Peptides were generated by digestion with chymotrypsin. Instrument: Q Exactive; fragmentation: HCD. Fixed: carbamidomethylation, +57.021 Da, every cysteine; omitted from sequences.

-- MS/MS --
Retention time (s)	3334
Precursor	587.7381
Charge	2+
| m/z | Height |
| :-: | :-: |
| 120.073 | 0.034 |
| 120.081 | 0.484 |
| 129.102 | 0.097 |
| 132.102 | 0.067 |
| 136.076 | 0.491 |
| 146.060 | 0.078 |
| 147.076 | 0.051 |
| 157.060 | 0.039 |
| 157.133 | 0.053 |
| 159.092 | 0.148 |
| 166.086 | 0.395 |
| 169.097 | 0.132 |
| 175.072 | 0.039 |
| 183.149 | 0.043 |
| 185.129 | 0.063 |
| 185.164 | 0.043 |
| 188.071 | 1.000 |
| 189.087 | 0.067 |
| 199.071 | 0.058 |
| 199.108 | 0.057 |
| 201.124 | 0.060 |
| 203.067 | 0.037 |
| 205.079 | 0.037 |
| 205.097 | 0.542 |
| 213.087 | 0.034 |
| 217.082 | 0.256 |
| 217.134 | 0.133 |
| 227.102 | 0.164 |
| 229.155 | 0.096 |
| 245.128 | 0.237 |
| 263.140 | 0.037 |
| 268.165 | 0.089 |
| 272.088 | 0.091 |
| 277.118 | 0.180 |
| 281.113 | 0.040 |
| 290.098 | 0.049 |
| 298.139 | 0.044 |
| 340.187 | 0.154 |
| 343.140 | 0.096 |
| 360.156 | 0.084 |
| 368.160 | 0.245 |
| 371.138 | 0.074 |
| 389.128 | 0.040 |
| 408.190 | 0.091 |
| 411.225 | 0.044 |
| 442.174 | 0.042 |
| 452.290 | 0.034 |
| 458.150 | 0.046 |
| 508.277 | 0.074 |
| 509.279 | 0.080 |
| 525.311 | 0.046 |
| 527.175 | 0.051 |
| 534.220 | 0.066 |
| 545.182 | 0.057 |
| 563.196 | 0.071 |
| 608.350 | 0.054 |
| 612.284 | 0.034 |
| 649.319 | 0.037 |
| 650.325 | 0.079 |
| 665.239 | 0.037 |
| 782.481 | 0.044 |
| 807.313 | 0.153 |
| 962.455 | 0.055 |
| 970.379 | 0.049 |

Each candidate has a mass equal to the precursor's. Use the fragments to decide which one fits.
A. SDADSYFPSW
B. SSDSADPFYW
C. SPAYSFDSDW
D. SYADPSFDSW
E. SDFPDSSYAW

Option B: SSDSADPFYW. Match counts for b and y ions: 4 for A, 8 for B, 2 for C, 3 for D and 3 for E.

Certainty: 99%
Fragment annotation: 120.08 (immonium F) | 136.08 (immonium Y) | 147.08 (a2) | 157.06 (b2-H2O) | 159.09 (immonium W) | 175.07 (b2) | 205.10 (y1) | 272.09 (b3-H2O) | 290.10 (b3) | 360.16 (internal-DPF) | 368.16 (y2) | 389.13 (internal-DSAD) | 408.19 (internal-PFY) | 545.18 (b6-H2O) | 563.20 (b6) | 612.28 (y4) | 807.31 (b8) | 970.38 (b9)